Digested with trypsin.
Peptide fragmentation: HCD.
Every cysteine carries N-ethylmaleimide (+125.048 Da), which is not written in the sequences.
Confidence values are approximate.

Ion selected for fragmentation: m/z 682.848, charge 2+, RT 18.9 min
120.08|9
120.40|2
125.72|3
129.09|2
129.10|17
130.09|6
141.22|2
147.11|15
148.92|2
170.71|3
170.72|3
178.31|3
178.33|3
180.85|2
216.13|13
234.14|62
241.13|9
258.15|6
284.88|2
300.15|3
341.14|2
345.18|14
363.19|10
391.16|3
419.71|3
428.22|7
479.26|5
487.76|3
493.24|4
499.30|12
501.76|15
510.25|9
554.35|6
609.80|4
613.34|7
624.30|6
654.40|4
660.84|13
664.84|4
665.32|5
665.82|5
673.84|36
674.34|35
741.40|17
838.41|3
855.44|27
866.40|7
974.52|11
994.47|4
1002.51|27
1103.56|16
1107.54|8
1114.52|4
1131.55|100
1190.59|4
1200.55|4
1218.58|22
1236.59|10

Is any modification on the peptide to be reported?
No, none to report.

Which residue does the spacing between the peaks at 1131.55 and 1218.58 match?
gap=87.03; residue=serine (S); residue mass=87.03

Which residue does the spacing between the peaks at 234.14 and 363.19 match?
Delta = 129.05; match: glutamate (E) (residue mass 129.04).

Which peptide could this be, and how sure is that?
TRIQNQNFESK
Assignment confidence: 99%

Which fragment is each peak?
120.08 is immonium F, 129.10 is y1-H2O, 130.09 is y1-NH3, 147.11 is y1, 216.13 is y2-H2O, 234.14 is y2, 241.13 is b2-NH3, 258.15 is b2, 345.18 is y3-H2O, 363.19 is y3, 391.16 is int(NFE), 419.71 is b7-NH3²⁺, 428.22 is b7²⁺, 493.24 is b8-NH3²⁺, 499.30 is b4, 501.76 is b8²⁺, 510.25 is y4, 609.80 is b10²⁺, 613.34 is b5, 624.30 is y5, 673.84 is precursor-H2O²⁺, 674.34 is precursor-NH3²⁺, 741.40 is b6, 838.41 is b7-NH3, 855.44 is b7, 866.40 is y7, 974.52 is a8, 1002.51 is b8, 1103.56 is a9, 1107.54 is y9, 1114.52 is b9-NH3, 1131.55 is b9, 1190.59 is a10, 1218.58 is b10

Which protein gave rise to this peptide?
Putative GGC1-protein of the mitochondrial carrier family (AAT19DRAFT_13757, A0A061BIG1, Rhodotorula toruloides), residues 234 to 244; the same sequence is also encoded elsewhere (other genes: 2).